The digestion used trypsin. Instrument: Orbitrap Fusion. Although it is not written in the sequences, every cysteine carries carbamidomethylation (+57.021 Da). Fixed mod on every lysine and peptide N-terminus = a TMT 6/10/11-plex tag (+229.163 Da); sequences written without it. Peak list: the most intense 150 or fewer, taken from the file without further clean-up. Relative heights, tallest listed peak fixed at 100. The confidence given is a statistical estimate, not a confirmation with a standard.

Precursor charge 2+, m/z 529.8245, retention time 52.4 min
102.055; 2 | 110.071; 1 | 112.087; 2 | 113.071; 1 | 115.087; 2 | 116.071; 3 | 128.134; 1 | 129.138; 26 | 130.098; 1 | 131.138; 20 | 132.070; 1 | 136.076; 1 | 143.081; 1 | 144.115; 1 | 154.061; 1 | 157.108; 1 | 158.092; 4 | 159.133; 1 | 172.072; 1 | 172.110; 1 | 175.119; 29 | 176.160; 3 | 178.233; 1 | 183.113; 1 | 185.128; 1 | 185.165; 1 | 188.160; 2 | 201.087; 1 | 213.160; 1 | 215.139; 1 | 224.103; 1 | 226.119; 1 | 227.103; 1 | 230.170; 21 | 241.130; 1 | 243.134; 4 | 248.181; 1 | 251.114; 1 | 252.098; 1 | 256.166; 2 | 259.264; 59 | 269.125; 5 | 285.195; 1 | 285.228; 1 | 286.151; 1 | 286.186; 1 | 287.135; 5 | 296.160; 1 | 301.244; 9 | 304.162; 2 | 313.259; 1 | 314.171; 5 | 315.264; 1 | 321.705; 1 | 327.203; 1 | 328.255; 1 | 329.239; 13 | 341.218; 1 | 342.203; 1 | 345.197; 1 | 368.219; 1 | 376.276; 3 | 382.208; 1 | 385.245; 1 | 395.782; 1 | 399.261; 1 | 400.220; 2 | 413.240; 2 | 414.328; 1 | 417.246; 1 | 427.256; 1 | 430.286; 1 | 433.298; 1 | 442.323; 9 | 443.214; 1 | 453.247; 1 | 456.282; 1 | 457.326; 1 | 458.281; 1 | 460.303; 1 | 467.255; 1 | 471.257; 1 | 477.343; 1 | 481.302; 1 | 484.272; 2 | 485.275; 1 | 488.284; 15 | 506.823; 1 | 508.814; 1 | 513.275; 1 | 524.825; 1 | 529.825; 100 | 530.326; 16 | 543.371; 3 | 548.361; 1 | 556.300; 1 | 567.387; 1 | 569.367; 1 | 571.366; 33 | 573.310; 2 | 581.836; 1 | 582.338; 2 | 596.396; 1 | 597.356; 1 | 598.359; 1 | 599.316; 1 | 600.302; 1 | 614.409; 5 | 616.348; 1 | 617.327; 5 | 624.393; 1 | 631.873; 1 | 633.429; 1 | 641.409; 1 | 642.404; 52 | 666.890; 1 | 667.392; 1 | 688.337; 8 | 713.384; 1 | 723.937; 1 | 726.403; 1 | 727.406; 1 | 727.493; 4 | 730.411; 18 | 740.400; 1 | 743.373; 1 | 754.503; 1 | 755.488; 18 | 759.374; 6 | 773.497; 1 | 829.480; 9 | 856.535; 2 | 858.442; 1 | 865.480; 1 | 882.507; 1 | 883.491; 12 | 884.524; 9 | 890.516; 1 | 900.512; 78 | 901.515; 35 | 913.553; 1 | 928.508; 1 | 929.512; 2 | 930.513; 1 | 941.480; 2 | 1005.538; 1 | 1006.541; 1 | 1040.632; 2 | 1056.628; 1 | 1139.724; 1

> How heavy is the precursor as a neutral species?
1057.634 Da, obtained as 2 × (m/z − 1.00728).

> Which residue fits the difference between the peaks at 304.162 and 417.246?
A gap of 113.084 fits leucine or isoleucine (L/I), residue mass 113.084.

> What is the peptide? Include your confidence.
- VLEAIER	99%

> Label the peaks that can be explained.
102.055 [imm(E)], 112.087 [imm(R-NH3)], 128.134 [tag reporter], 129.138 [tag reporter], 131.138 [tag reporter], 157.108 [y1-H2O], 158.092 [y1-NH3], 175.119 [y1], 185.128 [internal AI], 201.087 [internal EA], 215.139 [internal LE-CO], 230.170 [intact tag], 243.134 [internal LE], 286.151 [y2-H2O], 287.135 [y2-NH3], 296.160 [internal LEA-H2O], 301.244 [a1], 304.162 [y2], 314.171 [internal LEA], 329.239 [b1], 400.220 [y3-NH3], 414.328 [a2], 417.246 [y3], 427.256 [internal LEAI], 442.323 [b2], 443.214 [internal EAIE], 471.257 [y4-NH3], 488.284 [y4], 529.825 [precursor++], 530.326 [precursor++ isotope], 543.371 [a3], 571.366 [b3], 599.316 [y5-H2O], 600.302 [y5-NH3], 614.409 [a4], 617.327 [y5], 624.393 [b4-H2O], 642.404 [b4], 713.384 [y6-NH3], 727.493 [a5], 730.411 [y6], 755.488 [b5], 856.535 [a6], 884.524 [b6]